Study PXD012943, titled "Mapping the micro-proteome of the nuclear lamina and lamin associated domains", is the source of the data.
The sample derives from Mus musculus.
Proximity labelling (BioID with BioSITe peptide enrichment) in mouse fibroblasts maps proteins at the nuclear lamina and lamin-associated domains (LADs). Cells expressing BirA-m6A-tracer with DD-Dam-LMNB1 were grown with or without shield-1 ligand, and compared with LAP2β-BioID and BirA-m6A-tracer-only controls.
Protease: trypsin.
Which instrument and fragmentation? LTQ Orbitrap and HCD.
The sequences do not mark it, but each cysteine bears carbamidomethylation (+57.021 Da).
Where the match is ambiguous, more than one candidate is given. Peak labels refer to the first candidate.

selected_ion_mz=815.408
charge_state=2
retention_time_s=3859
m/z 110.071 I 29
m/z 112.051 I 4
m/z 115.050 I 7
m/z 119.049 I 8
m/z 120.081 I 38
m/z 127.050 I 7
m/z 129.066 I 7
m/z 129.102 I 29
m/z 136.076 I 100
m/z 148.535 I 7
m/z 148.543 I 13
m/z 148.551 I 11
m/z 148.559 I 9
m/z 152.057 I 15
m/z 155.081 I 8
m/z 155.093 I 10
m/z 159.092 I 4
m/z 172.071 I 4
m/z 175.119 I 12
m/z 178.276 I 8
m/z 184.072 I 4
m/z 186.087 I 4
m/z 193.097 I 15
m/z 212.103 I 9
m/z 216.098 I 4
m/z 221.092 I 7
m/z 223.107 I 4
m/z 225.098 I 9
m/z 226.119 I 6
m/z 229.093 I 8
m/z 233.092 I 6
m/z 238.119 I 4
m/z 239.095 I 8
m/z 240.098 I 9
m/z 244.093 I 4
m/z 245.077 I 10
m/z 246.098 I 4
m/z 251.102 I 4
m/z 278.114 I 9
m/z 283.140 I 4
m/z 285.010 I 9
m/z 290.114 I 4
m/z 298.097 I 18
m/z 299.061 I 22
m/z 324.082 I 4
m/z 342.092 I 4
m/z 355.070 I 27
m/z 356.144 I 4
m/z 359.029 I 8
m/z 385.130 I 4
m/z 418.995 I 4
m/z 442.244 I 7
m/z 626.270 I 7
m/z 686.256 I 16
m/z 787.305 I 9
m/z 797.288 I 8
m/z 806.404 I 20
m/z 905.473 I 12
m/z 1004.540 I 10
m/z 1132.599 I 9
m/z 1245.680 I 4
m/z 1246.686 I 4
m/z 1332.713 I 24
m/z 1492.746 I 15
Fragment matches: {"110.071": "imm H", "136.076": "imm Y", "175.119": "y_1", "298.097": "b_2", "356.144": "internal-PEE", "385.130": "b_3", "626.270": "b_5", "806.404": "y_6", "905.473": "y_7", "1004.540": "y_8", "1132.599": "y_9", "1245.680": "y_10", "1246.686": "y_10 iso1", "1332.713": "y_11", "1492.746": "y_12"}
Proposed peptides:
1. HCSLQVVPEEIYR [high]
Modified residues: only the fixed ones; Calculated monoisotopic mass: 1628.7981 Da; Intensity explained: 38%; Backbone bonds with an ion: 8 of 12; From protein: Protein scribble homolog (Scrib, Q80U72); Location: 21-33; Precursor neutral mass: 1628.801 Da